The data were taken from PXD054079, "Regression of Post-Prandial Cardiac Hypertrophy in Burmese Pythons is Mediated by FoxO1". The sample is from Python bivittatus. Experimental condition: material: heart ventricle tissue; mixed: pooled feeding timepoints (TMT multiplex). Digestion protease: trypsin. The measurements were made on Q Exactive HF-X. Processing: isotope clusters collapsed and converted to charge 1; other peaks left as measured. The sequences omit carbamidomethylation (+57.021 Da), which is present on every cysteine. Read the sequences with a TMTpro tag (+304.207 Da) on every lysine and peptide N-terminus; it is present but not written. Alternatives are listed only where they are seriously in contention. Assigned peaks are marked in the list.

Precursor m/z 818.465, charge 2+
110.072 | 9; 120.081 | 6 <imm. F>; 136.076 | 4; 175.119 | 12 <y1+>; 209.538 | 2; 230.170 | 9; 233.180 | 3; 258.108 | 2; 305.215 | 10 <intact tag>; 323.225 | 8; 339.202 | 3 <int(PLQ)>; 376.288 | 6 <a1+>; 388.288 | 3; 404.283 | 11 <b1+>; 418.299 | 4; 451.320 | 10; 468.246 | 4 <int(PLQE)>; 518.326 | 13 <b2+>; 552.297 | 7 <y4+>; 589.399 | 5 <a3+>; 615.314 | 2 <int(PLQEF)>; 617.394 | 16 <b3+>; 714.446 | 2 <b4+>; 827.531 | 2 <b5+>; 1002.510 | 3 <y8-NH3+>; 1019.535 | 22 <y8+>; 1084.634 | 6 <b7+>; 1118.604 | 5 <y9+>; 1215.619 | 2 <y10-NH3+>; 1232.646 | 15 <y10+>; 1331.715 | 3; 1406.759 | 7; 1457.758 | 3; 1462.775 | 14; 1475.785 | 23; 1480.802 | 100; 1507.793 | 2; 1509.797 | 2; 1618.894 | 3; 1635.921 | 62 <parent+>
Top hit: VNVPLQEFMVR 99%
Modifications: only the fixed ones; Chemical formula: C68[13C]7H123N17[15N]2O19S; Monoisotopic mass: 1634.9139 Da; Share of listed intensity explained: 50%; From protein: Aspartyl aminopeptidase (DNPEP, A0A9F2NNV5); Protein positions: 395-405; Precursor neutral mass: 1634.915 Da; Order taken from the database: Q6-E7, F8-V10